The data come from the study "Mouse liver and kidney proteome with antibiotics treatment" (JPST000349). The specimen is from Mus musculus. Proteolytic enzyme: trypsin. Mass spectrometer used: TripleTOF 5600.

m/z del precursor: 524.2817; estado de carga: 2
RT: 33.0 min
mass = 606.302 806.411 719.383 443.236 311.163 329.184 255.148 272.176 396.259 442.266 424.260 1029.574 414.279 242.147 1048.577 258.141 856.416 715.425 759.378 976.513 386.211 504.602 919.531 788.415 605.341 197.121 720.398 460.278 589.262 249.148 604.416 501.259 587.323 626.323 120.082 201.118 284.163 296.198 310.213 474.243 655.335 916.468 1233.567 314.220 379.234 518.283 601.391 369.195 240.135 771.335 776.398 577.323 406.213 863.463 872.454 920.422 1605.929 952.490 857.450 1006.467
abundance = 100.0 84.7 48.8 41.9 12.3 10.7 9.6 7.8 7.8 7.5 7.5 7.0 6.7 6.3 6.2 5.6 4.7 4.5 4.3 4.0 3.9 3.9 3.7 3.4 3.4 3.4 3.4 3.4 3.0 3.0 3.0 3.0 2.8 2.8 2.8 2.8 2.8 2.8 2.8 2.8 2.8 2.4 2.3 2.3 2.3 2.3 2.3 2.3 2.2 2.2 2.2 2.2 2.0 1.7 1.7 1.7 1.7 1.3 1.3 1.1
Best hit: AGLSLYGNPR - 99%
Mods: none | Monoisotopic mass: 1046.5509 Da | Mass error: -2.0 ppm | Explained intensity: 73% | Backbone bonds with an ion: 7 of 9 | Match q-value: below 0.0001 | Neutral mass: 1046.549 Da | Residues whose order the peaks leave open: G2-L3, P9-R10
Peak identities: 242.147: b3, 255.148: y2-NH3, 272.176: y2, 329.184: b4, 386.211: y3, 424.260: b5-H2O, 442.266: b5, 443.236: y4, 587.323: b6-H2O, 589.262: y5-NH3, 605.341: b6, 606.302: y5, 719.383: y6, 759.378: b8-NH3, 776.398: b8, 788.415: y7-H2O, 806.411: y7, 856.416: b9-NH3, 976.513: y9